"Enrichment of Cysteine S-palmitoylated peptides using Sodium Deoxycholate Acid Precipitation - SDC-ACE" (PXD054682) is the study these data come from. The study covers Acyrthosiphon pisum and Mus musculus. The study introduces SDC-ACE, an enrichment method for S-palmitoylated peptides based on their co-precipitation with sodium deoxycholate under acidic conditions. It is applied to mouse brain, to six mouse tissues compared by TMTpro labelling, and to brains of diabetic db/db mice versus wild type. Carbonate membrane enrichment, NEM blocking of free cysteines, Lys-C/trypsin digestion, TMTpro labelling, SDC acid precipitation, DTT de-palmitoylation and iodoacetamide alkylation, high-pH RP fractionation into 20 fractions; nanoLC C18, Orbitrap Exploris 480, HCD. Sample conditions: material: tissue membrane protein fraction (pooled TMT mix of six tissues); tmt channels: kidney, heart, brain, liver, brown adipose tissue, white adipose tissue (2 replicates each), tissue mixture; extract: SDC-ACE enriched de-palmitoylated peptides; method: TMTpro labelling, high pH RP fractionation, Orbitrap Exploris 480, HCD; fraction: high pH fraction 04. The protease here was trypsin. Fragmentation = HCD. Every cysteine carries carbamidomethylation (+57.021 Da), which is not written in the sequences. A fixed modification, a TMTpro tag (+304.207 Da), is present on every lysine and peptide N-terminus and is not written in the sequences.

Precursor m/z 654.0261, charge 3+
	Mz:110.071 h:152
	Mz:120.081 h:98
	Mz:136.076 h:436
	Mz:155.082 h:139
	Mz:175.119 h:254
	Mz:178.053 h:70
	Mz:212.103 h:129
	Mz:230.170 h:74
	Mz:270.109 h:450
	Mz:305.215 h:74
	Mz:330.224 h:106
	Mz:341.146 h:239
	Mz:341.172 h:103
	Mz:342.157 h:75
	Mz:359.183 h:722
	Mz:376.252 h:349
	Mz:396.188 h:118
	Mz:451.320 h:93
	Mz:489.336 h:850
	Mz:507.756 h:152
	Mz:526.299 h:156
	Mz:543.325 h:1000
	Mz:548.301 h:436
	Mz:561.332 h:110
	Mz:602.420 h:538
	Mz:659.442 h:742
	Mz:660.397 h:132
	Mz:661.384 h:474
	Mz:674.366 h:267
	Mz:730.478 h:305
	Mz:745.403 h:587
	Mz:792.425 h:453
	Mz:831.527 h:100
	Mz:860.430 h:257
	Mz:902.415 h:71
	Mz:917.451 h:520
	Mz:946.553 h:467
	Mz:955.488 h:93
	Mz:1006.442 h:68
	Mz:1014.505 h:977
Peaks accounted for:
ion	m/z
internal-PG	155.08
y1	175.12
internal-DPG	270.11
whole tag	305.22
internal-PGDA	341.15
b1	376.25
b2	489.34
y10^2	507.76
y5-17	526.30
y5	543.33
b3	602.42
b4	659.44
y6	674.37
b5	730.48
y7	745.40
b6	831.53
y8	860.43
y9	917.45
b7	946.55
y10	1014.51
Sequence: ALIGATDPGDAMPGTIR (90%)
Monoisotopic mass: 1959.0420 Da
Mass error: +7.4 ppm
Intensity explained: 68%
Bond coverage: 13 of 16
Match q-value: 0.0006